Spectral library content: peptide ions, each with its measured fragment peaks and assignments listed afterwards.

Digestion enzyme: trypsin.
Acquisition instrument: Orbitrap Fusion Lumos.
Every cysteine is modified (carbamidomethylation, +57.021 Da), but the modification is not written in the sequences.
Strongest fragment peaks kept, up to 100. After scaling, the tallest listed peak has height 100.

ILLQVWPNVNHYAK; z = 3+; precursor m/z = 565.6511
143.118	4	?
147.112	8	y1
157.134	2	?
159.092	11	imm. W
169.134	8	?
171.112	5	?
173.129	2	?
175.119	8	?
178.246	7	?
183.113	3	?
183.149	2	?
187.088	4	?
187.144	3	?
197.128	3	?
199.180	46	a2
200.139	7	y2-H2O
201.123	4	y2-NH3
212.103	4	PN internal
213.086	2	?
215.139	3	?
217.136	3	?
218.152	2	y2
225.124	3	?
227.175	26	b2
228.135	6	QV internal
233.094	2	?
241.083	2	?
242.150	23	LQ internal
246.181	3	?
259.092	5	?
260.196	2	?
261.090	3	?
272.170	5	?
276.133	8	?
284.197	2	?
304.165	3	?
311.173	2	PNV internal
322.188	6	?
324.191	3	?
339.205	3	?
341.218	10	LQV internal
355.233	6	LLQ internal
381.214	14	y3
385.256	2	?
400.255	15	?
404.140	2	?
425.209	3	?
437.290	3	?
451.230	4	?
453.241	3	?
453.815	2	?
472.247	3	?
489.256	3	?
495.260	3	?
510.268	2	?
517.284	4	?
518.271	8	y4
527.298	4	LQVW internal
532.324	6	?
544.262	3	?
548.288	3	?
556.266	4	y9-NH3^2
556.779	4	?
562.276	5	PNVNH internal
598.777	2	?
632.308	11	y5
634.302	2	?
661.364	11	?
672.285	3	?
673.390	3	?
678.339	3	y11^2
684.426	2	?
697.343	3	?
710.414	3	?
719.349	4	?
725.337	5	PNVNHY internal
726.352	4	?
727.346	3	?
731.392	6	y6
736.336	7	?
760.429	11	?
779.350	3	?
790.427	4	?
792.880	3	?
796.370	11	?
821.413	3	?
845.427	5	y7
847.430	5	?
856.393	3	?
873.519	4	?
908.482	3	?
909.520	4	?
924.465	4	?
925.452	15	y8-NH3
927.473	3	?
942.476	100	y8
945.469	5	?
1128.552	31	y9
1227.613	9	y10
1276.101	3	?
Reliability: 0.99